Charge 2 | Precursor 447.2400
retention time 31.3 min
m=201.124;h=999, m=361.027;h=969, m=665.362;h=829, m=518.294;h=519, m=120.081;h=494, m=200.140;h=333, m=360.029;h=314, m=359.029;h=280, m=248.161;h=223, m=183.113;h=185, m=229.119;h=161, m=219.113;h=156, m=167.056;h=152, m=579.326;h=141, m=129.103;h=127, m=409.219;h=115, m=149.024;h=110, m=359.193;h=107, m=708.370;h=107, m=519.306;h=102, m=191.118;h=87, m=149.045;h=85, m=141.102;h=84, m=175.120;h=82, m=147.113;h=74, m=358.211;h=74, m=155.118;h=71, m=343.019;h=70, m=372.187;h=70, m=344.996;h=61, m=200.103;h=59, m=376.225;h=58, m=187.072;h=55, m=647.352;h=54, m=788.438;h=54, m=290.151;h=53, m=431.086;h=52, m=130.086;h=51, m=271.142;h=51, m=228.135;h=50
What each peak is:
* 120.081 = imm F
* 129.103 = y1-H2O
* 130.086 = y1-NH3
* 147.113 = y1
* 191.118 = int(FA-CO)
* 200.103 = int(AQ)
* 201.124 = a2
* 219.113 = int(FA)
* 229.119 = b2
* 248.161 = y2
* 271.142 = int(AAQ)
* 290.151 = int(FAA)
* 358.211 = y3-H2O
* 359.193 = y3-NH3
* 372.187 = int(AAQT)
* 518.294 = y5
* 647.352 = y6-H2O
* 665.362 = y6
Possible sequences:
  N[Deamidated]LFAAQTK	near certain, 99%
Mods: deamidation on N1; Molecular formula: C40H64N10O13; Mass error: +0.0 ppm; Explained intensity: 54%; Cleavages seen: 4 of 7

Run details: The sample material stems from Homo sapiens. The protease used was trypsin. Note that fragmentation was by HCD.